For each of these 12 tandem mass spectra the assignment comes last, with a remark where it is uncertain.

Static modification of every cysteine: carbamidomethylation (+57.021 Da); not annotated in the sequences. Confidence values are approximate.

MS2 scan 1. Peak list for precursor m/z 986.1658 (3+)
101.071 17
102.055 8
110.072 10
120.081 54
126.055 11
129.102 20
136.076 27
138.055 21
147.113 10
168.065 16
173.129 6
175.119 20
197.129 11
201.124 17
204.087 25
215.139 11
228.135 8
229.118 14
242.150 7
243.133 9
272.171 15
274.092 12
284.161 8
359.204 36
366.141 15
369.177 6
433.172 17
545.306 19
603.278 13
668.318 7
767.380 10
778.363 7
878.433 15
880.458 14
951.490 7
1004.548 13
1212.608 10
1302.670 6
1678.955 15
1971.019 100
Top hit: GDNGGADPSKFQVLDAAVFNALVSFCVR via the M+2 peak (45%) or GDN(+0.98)GGADPSKFQVLDAAVFNALVSFCVR via the M+1 peak (15%)
Either deamidation, or the instrument picked a heavier isotope.
Identified fragments (best match): Q immonium at 101.07 | F immonium at 120.08 | y1+ at 175.12 | y5+ at 668.32 | y6+ at 767.38 | b16-NH3++ at 778.36 | y7+ at 880.46 | y8+ at 951.49 | y10+ at 1212.61

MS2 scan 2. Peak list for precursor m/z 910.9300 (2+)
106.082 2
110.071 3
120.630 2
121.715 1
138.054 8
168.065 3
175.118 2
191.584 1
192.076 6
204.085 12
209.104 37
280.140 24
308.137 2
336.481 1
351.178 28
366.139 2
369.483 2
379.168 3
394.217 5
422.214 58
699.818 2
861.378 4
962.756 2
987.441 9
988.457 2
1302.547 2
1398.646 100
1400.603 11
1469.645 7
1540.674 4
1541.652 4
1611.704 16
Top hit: AHAAAPGGAEPQCGELQR via the M+1 peak (85%)
Identified fragments: H immonium at 110.07 | y1+ at 175.12 | b2+ at 209.10 | b3+ at 280.14 | b4+ at 351.18 | a5+ at 394.22 | b5+ at 422.21 | y13++ at 699.82 | y13+ at 1398.65

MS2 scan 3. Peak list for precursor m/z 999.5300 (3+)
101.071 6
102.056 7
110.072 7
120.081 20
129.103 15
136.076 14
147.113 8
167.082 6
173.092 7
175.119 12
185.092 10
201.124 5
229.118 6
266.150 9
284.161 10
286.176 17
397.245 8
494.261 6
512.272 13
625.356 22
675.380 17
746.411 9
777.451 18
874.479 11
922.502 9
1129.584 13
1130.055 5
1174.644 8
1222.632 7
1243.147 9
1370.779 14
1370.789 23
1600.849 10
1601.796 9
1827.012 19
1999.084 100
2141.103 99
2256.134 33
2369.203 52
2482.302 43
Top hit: IDPSVLLDPADEKLLEEEIQAPTSSKR via the M+3 peak (90%)
Identified fragments: Q immonium at 101.07 | E immonium at 102.06 | int(PS-H2O) at 167.08 | y1+ at 175.12 | int(PS) at 185.09 | a2+ at 201.12 | b2+ at 229.12 | int(PSV-H2O) at 266.15 | int(PSV) at 284.16 | int(PSVL) at 397.25 | b5-H2O+ at 494.26 | b5+ at 512.27 | b6+ at 625.36 | y6+ at 675.38 | y7+ at 746.41 | y8+ at 874.48 | y14+ at 1600.85 | y19+ at 2141.10 | y20+ at 2256.13 | y21+ at 2369.20 | y22+ at 2482.30

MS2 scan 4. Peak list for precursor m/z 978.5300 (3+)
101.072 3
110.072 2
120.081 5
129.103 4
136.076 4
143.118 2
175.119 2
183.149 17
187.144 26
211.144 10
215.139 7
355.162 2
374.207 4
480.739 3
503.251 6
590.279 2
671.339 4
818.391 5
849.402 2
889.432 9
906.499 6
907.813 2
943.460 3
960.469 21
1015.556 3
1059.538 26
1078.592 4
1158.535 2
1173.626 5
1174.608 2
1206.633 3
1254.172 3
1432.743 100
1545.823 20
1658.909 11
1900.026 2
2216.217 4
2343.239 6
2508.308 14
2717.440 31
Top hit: TIPIYESVEAAVLLPEQGDFSQLGVKK via the M+2 peak (90%)
Identified fragments: Q immonium at 101.07 | F immonium at 120.08 | y1-H2O+ at 129.10 | Y immonium at 136.08 | int(IP-CO) at 183.15 | a2+ at 187.14 | int(IP) at 211.14 | b2+ at 215.14 | int(PEQ) at 355.16 | int(PIY) at 374.21 | int(PIYE) at 503.25 | int(PIYES) at 590.28 | y17-NH3++ at 906.50 | y10+ at 1078.59 | b11+ at 1174.61 | y11+ at 1206.63 | y23++ at 1254.17 | y13+ at 1432.74 | y14+ at 1545.82 | y15+ at 1658.91 | y18+ at 1900.03 | y25+ at 2717.44

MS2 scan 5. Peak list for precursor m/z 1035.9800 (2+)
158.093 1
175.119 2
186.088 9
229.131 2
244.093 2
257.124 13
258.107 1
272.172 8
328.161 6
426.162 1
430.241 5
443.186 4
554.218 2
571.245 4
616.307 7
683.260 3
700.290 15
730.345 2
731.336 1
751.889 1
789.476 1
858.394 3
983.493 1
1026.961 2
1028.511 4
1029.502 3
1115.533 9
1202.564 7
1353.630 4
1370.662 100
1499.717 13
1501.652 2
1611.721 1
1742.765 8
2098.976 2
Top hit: NAAADQEPASSGLQNGEGTPR via the M+1 peak (99%)
Identified fragments: a2+ at 158.09 | y1+ at 175.12 | b2+ at 186.09 | a3+ at 229.13 | int(DQ) at 244.09 | b3+ at 257.12 | int(QE) at 258.11 | y2+ at 272.17 | b4+ at 328.16 | b5-NH3+ at 426.16 | y4+ at 430.24 | b5+ at 443.19 | b6-NH3+ at 554.22 | b6+ at 571.25 | y6+ at 616.31 | b7-NH3+ at 683.26 | b7+ at 700.29 | y7+ at 730.35 | y8+ at 858.39 | precursor-NH3++ at 1026.96 | y10+ at 1028.51 | y11+ at 1115.53 | y12+ at 1202.56 | y14-NH3+ at 1353.63 | y14+ at 1370.66 | y15+ at 1499.72 | y17+ at 1742.77

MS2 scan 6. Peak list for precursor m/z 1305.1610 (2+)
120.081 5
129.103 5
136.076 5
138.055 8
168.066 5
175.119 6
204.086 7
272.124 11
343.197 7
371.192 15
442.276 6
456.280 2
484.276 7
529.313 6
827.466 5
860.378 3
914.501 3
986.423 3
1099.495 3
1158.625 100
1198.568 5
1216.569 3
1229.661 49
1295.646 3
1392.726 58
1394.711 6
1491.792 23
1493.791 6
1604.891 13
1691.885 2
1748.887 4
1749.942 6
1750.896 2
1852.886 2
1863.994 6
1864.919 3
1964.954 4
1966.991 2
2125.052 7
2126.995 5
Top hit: GVDVICTDGSIVYAPFSGQLSGPIR via the M+1 peak (99%)
Identified fragments: F immonium at 120.08 | a2+ at 129.10 | Y immonium at 136.08 | y1+ at 175.12 | b3+ at 272.12 | a4+ at 343.20 | b4+ at 371.19 | y4+ at 442.28 | a5+ at 456.28 | b5+ at 484.28 | y5+ at 529.31 | y8+ at 827.47 | b8+ at 860.38 | y9+ at 914.50 | b10-H2O+ at 986.42 | b11-H2O+ at 1099.50 | y11+ at 1158.63 | b12-H2O+ at 1198.57 | b12+ at 1216.57 | y12+ at 1229.66 | precursor-H2O++ at 1295.65 | y13+ at 1392.73 | y14+ at 1491.79 | y15+ at 1604.89 | y16+ at 1691.89 | y20+ at 2125.05

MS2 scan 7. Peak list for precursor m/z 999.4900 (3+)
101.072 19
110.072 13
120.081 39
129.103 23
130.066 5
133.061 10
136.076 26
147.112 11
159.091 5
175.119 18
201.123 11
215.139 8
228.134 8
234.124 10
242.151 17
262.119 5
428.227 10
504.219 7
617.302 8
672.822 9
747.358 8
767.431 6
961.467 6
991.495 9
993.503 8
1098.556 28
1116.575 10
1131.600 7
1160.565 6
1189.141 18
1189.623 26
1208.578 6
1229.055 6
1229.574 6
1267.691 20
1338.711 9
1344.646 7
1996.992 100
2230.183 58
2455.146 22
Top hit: LQWLHQQELSEMKHNLELTMAEMR via the M+1 peak (60%)
Identified fragments: Q immonium at 101.07 | H immonium at 110.07 | W immonium at 159.09 | y1+ at 175.12 | b2+ at 242.15 | b3+ at 428.23 | y11++ at 672.82 | y23+++ at 961.47 | y11+ at 1344.65 | y20+ at 2455.15

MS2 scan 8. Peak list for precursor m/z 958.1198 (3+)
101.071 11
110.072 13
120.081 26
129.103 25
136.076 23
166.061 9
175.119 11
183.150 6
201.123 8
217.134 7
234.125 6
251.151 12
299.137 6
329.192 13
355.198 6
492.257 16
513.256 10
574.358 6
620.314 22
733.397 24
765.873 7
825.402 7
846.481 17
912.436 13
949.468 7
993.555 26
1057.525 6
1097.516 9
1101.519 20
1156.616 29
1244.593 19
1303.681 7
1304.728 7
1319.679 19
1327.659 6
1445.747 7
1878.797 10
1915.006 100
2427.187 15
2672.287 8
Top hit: IHCDTNEKDYYLYYFLLQYPGR via the M+1 peak (90%)
Identified fragments: Q immonium at 101.07 | H immonium at 110.07 | F immonium at 120.08 | Y immonium at 136.08 | y1+ at 175.12 | b2+ at 251.15 | y3+ at 329.19 | y4+ at 492.26 | y5+ at 620.31 | y6+ at 733.40 | y7+ at 846.48 | y8+ at 993.56 | y16-NH3++ at 1057.53 | y9+ at 1156.62 | y10+ at 1319.68 | b14+ at 1878.80

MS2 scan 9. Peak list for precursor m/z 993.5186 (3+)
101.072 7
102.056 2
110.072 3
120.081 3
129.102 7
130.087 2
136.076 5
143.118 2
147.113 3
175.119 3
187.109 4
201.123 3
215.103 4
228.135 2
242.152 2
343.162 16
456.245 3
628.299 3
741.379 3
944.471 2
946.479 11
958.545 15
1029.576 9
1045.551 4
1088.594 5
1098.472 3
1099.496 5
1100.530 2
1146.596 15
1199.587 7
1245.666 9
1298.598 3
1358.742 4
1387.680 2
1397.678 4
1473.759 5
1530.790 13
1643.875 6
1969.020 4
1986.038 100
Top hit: TETYIAKPALPGTSTDSNVAPLCQITVK via the M+3 peak (60%)
Identified fragments: Q immonium at 101.07 | E immonium at 102.06 | y1-H2O+ at 129.10 | y1-NH3+ at 130.09 | Y immonium at 136.08 | y1+ at 147.11 | y18++ at 944.47 | y8+ at 958.55 | y9+ at 1029.58 | b10+ at 1088.59

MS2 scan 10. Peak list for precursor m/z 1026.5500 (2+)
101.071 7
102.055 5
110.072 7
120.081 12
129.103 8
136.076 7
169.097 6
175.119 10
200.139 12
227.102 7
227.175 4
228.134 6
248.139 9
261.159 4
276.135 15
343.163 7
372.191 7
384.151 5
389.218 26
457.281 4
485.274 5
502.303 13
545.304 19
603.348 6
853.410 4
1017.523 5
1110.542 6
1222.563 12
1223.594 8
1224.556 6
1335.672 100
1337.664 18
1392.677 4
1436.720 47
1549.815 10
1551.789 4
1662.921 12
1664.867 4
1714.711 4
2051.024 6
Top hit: QFILLTPQSMSFLPVSSR via the M+1 peak (90%)
Identified fragments: a1+ at 101.07 | F immonium at 120.08 | y1+ at 175.12 | int(IL) at 227.18 | a2+ at 248.14 | int(FI) at 261.16 | b2+ at 276.14 | b3-NH3+ at 372.19 | b3+ at 389.22 | int(FLPV) at 457.28 | b4-NH3+ at 485.27 | b4+ at 502.30 | y5+ at 545.30 | y12+ at 1335.67 | y13+ at 1436.72 | y14+ at 1549.82

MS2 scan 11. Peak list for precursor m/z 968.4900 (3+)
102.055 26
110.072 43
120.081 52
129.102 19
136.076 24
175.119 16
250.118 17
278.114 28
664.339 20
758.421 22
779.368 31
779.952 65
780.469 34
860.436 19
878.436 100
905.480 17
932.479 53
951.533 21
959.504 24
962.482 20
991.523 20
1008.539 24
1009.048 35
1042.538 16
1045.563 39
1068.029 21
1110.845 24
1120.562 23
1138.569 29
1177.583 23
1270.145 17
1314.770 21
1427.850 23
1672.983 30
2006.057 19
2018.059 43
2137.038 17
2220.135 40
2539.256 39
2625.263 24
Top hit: VMTLSHVLVTACAMQAFHSLFSAQPR via the M+1 peak (60%)
Identified fragments: H immonium at 110.07 | F immonium at 120.08 | y1+ at 175.12 | y8+ at 905.48 | precursor-NH3+++ at 962.48 | y9+ at 1042.54 | y19++ at 1068.03 | y21-NH3++ at 1177.58

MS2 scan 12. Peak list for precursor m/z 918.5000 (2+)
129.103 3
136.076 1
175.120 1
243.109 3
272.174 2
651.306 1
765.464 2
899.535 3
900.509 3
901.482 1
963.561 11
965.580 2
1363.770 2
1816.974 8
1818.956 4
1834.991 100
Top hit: NQLDSGQKPTPPTVVPR via the M+2 peak (90%)
Identified fragments: y1+ at 175.12 | b2+ at 243.11 | y2+ at 272.17 | y7+ at 765.46 | y9+ at 963.56 | y13+ at 1363.77

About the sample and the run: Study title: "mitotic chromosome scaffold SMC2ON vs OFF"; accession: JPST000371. Species: Gallus gallus. Protease for the digest: trypsin. Instrument | LTQ Orbitrap Velos.